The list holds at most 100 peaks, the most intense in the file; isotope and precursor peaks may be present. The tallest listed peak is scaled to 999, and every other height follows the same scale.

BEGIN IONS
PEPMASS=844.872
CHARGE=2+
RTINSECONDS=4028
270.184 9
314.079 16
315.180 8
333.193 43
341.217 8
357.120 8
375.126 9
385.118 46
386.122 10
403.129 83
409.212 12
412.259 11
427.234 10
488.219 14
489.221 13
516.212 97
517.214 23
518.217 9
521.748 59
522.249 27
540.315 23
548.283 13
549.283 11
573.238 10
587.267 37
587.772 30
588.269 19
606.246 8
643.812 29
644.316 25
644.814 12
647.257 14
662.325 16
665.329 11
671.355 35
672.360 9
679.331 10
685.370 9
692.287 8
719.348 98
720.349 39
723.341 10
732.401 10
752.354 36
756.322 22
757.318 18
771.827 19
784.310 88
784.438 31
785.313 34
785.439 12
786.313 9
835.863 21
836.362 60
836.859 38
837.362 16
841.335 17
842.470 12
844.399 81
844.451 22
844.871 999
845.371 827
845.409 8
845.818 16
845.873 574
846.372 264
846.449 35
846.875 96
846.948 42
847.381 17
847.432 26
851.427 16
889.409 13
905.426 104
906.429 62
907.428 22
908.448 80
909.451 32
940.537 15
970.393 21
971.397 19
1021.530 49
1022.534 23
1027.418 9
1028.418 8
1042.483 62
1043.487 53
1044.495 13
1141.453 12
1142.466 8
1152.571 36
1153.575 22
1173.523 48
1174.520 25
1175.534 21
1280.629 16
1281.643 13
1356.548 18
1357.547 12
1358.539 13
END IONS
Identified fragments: 314.079: b3-H2O, 315.180: y2-H2O, 333.193: y2, 385.118: b4-H2O, 386.122: b4-H2O isotope, 403.129: b4, 488.219: a5, 516.212: b5, 517.214: b5 isotope, 518.217: b5 2nd isotope, 521.748: y8++, 522.249: y8++ isotope, 548.283: y4, 587.267: y9++, 587.772: y9++ isotope, 588.269: y9++ 2nd isotope, 643.812: y10++, 644.316: y10++ isotope, 644.814: y10++ 2nd isotope, 647.257: b6, 662.325: y5, 679.331: y11++, 719.348: y6, 720.349: y6 isotope, 756.322: a7, 771.827: b13++, 784.310: b7, 785.313: b7 isotope, 786.313: b7 2nd isotope, 835.863: precursor-H2O++, 836.362: precursor-NH3++, 836.859: precursor-NH3++ isotope, 837.362: precursor-NH3++ 2nd isotope, 844.871: precursor++, 845.371: precursor++ isotope, 845.873: precursor++ 2nd isotope, 846.372: precursor++ 3rd isotope, 905.426: y7, 906.429: y7 isotope, 907.428: y7 2nd isotope, 970.393: b8, 971.397: b8 isotope, 1027.418: b9, 1028.418: b9 isotope, 1042.483: y8, 1043.487: y8 isotope, 1044.495: y8 2nd isotope, 1141.453: b10, 1142.466: b10 isotope, 1173.523: y9, 1174.520: y9 isotope, 1175.534: y9 2nd isotope, 1356.548: b12, 1357.547: b12 isotope, 1358.539: b12 2nd isotope
Proposed peptides:
* C[Pyro-carbamidomethyl]TSAIMHWGNSQWK (prob. 75%)
Observed mass: 1687.729 Da

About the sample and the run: Biological source: Adineta vaga. Sample details: material: whole animal soluble protein extract. Cleaved with trypsin. What were the spectra measured on? timsTOF Pro.